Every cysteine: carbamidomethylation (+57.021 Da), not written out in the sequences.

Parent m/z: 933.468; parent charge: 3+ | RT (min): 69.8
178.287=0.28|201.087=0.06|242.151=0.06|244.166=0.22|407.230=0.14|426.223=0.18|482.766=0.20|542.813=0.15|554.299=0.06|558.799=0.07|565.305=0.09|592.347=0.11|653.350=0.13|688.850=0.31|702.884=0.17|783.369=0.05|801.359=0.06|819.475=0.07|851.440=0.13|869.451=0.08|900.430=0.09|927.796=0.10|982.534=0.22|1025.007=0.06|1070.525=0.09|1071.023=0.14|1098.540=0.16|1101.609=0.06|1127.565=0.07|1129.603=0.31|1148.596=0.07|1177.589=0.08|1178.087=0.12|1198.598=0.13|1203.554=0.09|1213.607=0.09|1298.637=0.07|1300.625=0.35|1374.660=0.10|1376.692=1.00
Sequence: LGAMATIN(deam)QVIDQETAQLVAEEMGHK
Estimated confidence: about even, 45%
Could also be: LGAMATINQVIDQ(deam)ETAQLVAEEMGHK - less likely, 15%; LGAMATINQ(deam)VIDQETAQLVAEEMGHK - less likely, 15%; LGAMATINQVIDQETAQ(deam)LVAEEMGHK - less likely, 10%
Peak labels for the first candidate: 801.359 [y7]; 900.430 [y8]; 1071.023 [y19++]; 1127.565 [y20++]; 1178.087 [y21++]; 1213.607 [y22++]; 242.151 [b3]; 426.223 [b5-H2O]; 927.796 [precursor-NH3+++]

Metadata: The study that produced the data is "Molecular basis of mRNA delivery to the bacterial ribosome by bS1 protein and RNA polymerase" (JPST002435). In terms of species, the sample is from Escherichia coli. Sample conditions: fraction: peptide SEC fraction 6. Enzyme used for proteolysis: trypsin. Instrument: Orbitrap Fusion Lumos, HCD.